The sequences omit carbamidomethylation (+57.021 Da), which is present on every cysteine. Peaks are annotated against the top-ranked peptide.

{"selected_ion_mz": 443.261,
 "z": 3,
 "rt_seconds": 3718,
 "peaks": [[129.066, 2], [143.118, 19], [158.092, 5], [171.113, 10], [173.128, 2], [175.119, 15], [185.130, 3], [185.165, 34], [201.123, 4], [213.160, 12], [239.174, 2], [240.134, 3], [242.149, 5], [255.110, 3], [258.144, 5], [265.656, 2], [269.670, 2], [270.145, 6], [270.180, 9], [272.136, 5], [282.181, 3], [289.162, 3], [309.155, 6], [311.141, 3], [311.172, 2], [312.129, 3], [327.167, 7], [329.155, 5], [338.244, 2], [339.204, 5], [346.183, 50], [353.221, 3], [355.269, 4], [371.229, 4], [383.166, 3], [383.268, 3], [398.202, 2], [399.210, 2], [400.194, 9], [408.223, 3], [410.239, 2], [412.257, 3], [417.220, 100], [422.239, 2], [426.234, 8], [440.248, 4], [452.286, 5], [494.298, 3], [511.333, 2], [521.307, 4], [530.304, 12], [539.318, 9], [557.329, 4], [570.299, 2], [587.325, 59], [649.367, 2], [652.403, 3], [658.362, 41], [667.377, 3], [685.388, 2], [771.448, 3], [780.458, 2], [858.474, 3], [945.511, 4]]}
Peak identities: 417.220 y4 | 587.325 y6 | 346.183 y3 | 658.362 y7 | 185.165 a2 | 143.118 internal IG-CO | 175.119 y1 | 530.304 y5 | 213.160 b2 | 171.113 internal IG | 400.194 y4-NH3 | 270.180 b3 | 539.318 b6-H2O | 329.155 y3-NH3 | 272.136 y2-NH3 | 452.286 b5-H2O | 242.149 internal IAG | 158.092 y1-NH3 | 258.144 internal GLS | 355.269 a4 | 557.329 b6 | 945.511 y10 | 201.123 internal LS | 371.229 internal IGLS | 383.268 b4 | 771.448 y8 | 289.162 y2 | 858.474 y9 | 240.134 internal GLS-H2O | 185.130 internal IA | 652.403 b7-H2O | 570.299 y6-NH3 | 410.239 y13+++ | 173.128 internal LS-CO | 265.656 y5++ | 780.458 b9-H2O | 129.066 internal AG | 399.210 y4-H2O
Proposed sequence: VIGLSSIAGIAGNR
Posterior probability: 99%
Elemental formula: C57H102N18O18
Theoretical neutral mass: 1326.7619 Da
Intensity explained: 84%
Cleavages seen: 13 of 13
Protein: 3-oxoacyl-[acyl-carrier-protein] reductase [NADH] (fabG4, I6Y778)
Location: 342-355
Observed mass: 1326.761 Da

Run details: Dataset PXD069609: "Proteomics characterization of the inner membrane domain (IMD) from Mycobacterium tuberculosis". The sample comes from Mycobacterium tuberculosis TBR27. Sample details: material: inner membrane domain fraction; medium: Middlebrook 7H9 with OADC. Digest: trypsin. Analysis was carried out on Q Exactive.